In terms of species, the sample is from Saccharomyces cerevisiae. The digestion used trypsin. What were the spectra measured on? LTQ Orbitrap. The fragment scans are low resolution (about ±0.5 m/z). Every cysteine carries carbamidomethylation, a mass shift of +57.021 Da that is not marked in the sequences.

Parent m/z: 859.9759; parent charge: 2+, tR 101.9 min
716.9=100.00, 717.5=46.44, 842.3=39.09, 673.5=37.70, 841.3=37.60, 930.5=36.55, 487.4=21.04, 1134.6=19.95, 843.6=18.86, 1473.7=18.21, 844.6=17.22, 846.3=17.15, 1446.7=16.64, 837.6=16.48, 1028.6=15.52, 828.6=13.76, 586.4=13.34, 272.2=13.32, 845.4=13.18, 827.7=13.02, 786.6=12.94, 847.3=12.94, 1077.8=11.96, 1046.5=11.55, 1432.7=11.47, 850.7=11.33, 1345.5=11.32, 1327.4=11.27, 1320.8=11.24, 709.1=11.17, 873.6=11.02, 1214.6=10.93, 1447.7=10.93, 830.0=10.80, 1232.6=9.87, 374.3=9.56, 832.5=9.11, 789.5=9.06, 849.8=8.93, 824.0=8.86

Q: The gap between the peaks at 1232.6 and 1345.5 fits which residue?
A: Gap: 112.9 | Match: leucine or isoleucine (L/I) | Residue mass: 113.1

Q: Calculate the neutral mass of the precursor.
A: Using (m/z − 1.00728) × 2, the mass is 1717.937 Da.

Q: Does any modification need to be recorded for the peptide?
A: No, none.

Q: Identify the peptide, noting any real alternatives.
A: VSIVDAGFGSISVLQAR (confidence 99%)

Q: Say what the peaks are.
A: 673.5 -> y6, 930.5 -> y9, 487.4 -> y4, 1134.6 -> y11, 1473.7 -> b15, 846.3 -> b9, 1028.6 -> b11-H2O, 828.6 -> b9-H2O, 586.4 -> y5, 272.2 -> a3, 786.6 -> y7, 1077.8 -> y10, 1046.5 -> b11, 1345.5 -> b14, 1320.8 -> y13, 873.6 -> y8, 1214.6 -> b13-H2O, 1232.6 -> b13, 374.3 -> y3, 789.5 -> b8

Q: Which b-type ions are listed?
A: b8, b9, b11, b13, b14 and b15.

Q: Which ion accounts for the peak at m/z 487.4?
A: The peak at m/z 487.4 is the ion y4, which here means the last 4 residues (LQAR), charge 1+.